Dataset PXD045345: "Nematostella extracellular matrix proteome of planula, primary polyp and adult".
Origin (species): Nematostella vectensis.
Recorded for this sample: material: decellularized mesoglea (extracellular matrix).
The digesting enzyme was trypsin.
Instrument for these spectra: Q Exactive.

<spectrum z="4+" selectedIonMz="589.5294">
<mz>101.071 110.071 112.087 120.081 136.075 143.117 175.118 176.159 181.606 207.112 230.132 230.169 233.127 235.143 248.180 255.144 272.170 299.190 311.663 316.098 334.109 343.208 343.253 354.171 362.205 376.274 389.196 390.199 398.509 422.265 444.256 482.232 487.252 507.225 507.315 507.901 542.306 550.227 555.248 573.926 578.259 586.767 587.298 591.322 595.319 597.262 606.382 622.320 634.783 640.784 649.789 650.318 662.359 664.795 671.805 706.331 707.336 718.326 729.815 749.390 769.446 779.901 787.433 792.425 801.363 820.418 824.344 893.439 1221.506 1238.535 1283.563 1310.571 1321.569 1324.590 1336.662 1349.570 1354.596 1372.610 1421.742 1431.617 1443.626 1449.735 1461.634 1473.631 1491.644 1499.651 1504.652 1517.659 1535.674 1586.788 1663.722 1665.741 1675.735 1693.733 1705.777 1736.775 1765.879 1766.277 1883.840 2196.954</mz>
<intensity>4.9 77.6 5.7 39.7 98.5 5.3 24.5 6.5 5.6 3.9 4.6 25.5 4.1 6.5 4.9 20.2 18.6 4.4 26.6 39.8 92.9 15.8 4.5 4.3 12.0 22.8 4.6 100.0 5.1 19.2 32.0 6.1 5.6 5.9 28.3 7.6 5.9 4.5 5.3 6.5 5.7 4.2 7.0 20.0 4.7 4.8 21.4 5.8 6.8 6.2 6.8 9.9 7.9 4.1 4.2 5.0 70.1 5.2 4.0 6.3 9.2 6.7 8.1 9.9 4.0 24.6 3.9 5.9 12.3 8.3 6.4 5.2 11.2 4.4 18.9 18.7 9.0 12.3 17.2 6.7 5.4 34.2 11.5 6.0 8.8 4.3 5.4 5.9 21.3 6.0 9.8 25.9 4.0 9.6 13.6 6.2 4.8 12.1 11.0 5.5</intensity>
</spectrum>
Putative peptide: [TMT6plex]-C[Carbamidomethyl]PYGLYAEQLSGSAFTAPR with a calcium ion in place of two protons (+37.947 Da) (unlocalised)
Match confidence: probable, 90%
Alternative assignments: none in contention
Protein match: Homogentisate 1,2-dioxygenase (NEMVEDRAFT_v1g239778, A7RPG9); Position in protein: 33-51; Species: Nematostella vectensis; Precursor neutral mass: 2354.088 Da
Fragment assignments: {"101.071": "imm Q", "112.087": "imm R-NH3", "120.081": "imm F", "136.075": "imm Y", "175.118": "y1", "230.169": "whole tag", "255.144": "y2-NH3", "272.170": "y2", "343.208": "y3", "362.205": "a1", "390.199": "b1", "444.256": "y4", "487.252": "b2", "591.322": "y5", "622.320": "a3", "650.318": "b3", "662.359": "y6", "707.336": "b4", "749.390": "y7", "792.425": "a5", "820.418": "b5", "893.439": "y9", "1221.506": "b8", "1283.563": "y12-H2O", "1321.569": "a9", "1349.570": "b9", "1354.596": "y13-H2O", "1372.610": "y13", "1517.659": "y14-H2O", "1535.674": "y14", "1665.741": "a13", "1675.735": "b13-H2O", "1693.733": "b13", "1705.777": "y16"}